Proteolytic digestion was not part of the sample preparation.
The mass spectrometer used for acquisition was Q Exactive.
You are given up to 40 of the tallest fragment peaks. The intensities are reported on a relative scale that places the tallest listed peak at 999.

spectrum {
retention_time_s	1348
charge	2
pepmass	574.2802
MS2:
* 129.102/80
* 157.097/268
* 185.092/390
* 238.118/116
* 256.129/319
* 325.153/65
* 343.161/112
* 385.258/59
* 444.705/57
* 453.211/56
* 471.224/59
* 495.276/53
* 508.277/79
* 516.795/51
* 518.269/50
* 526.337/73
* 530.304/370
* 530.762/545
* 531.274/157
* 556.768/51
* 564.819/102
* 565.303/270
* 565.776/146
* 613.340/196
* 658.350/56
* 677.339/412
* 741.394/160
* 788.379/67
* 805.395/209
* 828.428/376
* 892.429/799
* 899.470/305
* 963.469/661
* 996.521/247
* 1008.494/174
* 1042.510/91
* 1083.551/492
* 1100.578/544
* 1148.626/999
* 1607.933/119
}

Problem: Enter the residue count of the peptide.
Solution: Its length is 12 residues.

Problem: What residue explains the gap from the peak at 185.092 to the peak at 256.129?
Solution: The step is 71.037; alanine (A) has residue mass 71.037 and matches it.

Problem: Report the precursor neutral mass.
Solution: First m/z − 1.00728, then × 2: 1146.546 Da.

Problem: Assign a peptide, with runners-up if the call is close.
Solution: SPASQM(ox)GGRAGL, probability 0.99

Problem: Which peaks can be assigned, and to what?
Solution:
  892.429 y9
  963.469 y10
  530.762 y11²⁺
  677.339 y7
  185.092 b2
  828.428 y9-CH4SO
  530.304 y6
  256.129 b3
  899.470 y10-CH4SO
  157.097 a2
  996.521 y11-CH4SO
  805.395 y8
  613.340 y7-CH4SO
  741.394 y8-CH4SO
  238.118 b3-H2O
  343.161 b4
  1042.510 y11-H2O
  788.379 y8-NH3
  325.153 b4-H2O
  471.224 b5
  444.705 b9²⁺
  453.211 b5-H2O

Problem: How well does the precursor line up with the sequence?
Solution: Since the calculated m/z is 574.2799, the error works out to +0.6 ppm.

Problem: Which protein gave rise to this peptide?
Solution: Mastermind-like protein 1 (MAML1, Q92585), residues 944 to 955.

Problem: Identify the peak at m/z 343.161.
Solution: m/z 343.161 is due to b4, that is, the first 4 residues (SPAS), charge 1+.

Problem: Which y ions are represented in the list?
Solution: y6, y7, y8, y9, y10 and y11.